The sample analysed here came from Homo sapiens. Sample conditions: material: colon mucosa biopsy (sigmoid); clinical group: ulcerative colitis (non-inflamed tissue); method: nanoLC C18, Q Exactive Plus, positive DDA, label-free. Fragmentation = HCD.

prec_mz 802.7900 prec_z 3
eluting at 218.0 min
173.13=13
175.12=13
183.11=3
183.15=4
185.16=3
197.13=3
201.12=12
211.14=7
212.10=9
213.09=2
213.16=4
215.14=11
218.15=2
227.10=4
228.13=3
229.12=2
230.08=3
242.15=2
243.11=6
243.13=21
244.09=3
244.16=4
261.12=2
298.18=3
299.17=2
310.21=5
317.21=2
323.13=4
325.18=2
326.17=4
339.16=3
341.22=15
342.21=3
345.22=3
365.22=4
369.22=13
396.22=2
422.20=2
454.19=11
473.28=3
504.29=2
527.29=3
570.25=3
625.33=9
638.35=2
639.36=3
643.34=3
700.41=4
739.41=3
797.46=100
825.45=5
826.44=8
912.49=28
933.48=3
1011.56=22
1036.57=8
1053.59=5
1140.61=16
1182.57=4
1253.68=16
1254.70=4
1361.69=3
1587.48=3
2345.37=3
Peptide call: TVNQSLLSPLVLEVDPNIQAVR picked at isotope +1 (high, 90%)
Monoisotopic mass: 2404.3326 Da
Backbone bonds with an ion: 13 of 21
Species: Homo sapiens
Precursor neutral mass: 2405.348 Da (M+1 peak)
Assignments: 175.12 y1+ +R; 345.22 y3+ +AV; 473.28 y4+ +Q; 700.41 y6+ +NI; 797.46 y7+ +P; 912.49 y8+ +D; 1011.56 y9+ +V; 1140.61 y10+ +E; 1253.68 y11+ +L; 825.45 y15++; 201.12 b2+ +TV; 643.34 b6+; 1053.59 b10+; 183.11 b2-H2O+; 625.33 b6-H2O+; 739.41 b7-NH3+; 826.44 b8-NH3+; 1036.57 b10-NH3+; 173.13 a2+; 183.15 int. PL-CO; 185.16 int. LV-CO; 211.14 int. PL; 212.10 int. PN; 213.09 int. DP; 213.16 int. LV; 215.14 int. LE-CO; 228.13 int. NI; 229.12 int. EV; 242.15 int. IQ; 243.11 int. NQ; 243.13 int. LE; 298.18 int. LSP; 299.17 int. QAV; 310.21 int. PLV; 325.18 int. PNI